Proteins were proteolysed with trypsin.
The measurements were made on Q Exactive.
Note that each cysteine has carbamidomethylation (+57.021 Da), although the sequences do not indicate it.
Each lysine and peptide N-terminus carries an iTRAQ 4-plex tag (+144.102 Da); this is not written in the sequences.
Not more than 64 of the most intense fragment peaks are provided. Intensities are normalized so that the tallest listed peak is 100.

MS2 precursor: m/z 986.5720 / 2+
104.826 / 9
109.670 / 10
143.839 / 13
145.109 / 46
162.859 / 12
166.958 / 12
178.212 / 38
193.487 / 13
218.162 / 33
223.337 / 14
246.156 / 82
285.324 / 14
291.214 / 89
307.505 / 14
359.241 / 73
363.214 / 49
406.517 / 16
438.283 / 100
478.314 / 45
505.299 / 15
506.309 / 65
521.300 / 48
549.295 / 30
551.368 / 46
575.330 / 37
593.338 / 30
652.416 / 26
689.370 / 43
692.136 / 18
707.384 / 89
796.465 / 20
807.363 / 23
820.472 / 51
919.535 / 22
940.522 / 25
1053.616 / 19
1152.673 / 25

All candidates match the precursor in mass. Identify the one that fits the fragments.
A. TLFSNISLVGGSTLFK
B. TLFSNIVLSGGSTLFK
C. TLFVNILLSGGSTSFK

TLFSNIVLSGGSTLFK (B). In terms of matched b and y ions, the counts are 12 for A, 15 for B and 5 for C.

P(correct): 99%
Peak labels: 291.21 -> y1 | 438.28 -> y2 | 551.37 -> y3 | 652.42 -> y4 | 796.47 -> y6 | 940.52 -> y8 | 1053.62 -> y9 | 1152.67 -> y10 | 246.16 -> b1 | 359.24 -> b2 | 506.31 -> b3 | 593.34 -> b4 | 707.38 -> b5 | 820.47 -> b6 | 919.54 -> b7 | 575.33 -> b4-H2O | 689.37 -> b5-H2O | 218.16 -> a1 | 478.31 -> a3 | 145.11 -> whole tag